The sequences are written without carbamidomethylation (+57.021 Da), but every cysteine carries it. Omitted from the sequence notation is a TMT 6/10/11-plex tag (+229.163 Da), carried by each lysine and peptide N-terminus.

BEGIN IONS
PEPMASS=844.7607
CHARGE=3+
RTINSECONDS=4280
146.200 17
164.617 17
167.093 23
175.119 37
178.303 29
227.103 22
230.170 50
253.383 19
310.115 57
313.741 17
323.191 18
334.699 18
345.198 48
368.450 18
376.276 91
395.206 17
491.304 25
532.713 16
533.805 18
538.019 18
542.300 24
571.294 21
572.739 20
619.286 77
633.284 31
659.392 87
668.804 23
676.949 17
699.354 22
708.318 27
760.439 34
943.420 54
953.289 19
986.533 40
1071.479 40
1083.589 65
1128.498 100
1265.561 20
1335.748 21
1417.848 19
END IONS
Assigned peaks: 376.276 is y1, 491.304 is y2, 659.392 is y4, 760.439 is y5, 986.533 is y7, 1083.589 is y8, 542.300 is y8²⁺, 345.198 is b1, 571.294 is b3, 699.354 is b4, 943.420 is b6, 1071.479 is b7, 1128.498 is b8, 1265.561 is b9, 633.284 is b9²⁺, 668.804 is b10²⁺, 227.103 is PE internal, 230.170 is cleaved tag
Proposed sequence: DPEQEDQGHALPPETPADK
Posterior probability: 99%
Share of listed intensity explained: 59% | Cleavages seen: 14 of 18 | From protein: Calmin (Clmn, Q8C5W0) | Protein's organism: Mus musculus | Measured neutral mass: 2531.260 Da | Order not fixed by the main ion series: P2-E3, E5-D6, P13-E14, P16-A17

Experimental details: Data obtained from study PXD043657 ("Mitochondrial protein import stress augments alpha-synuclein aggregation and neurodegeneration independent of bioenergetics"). The sample was sourced from Mus musculus. Experimental condition: material: spinal cord, Triton X-100 insoluble fraction; extract: 0.5% Triton X-100 insoluble fraction. The proteins underwent trypsin digestion. Note that the instrument was Orbitrap Fusion Lumos.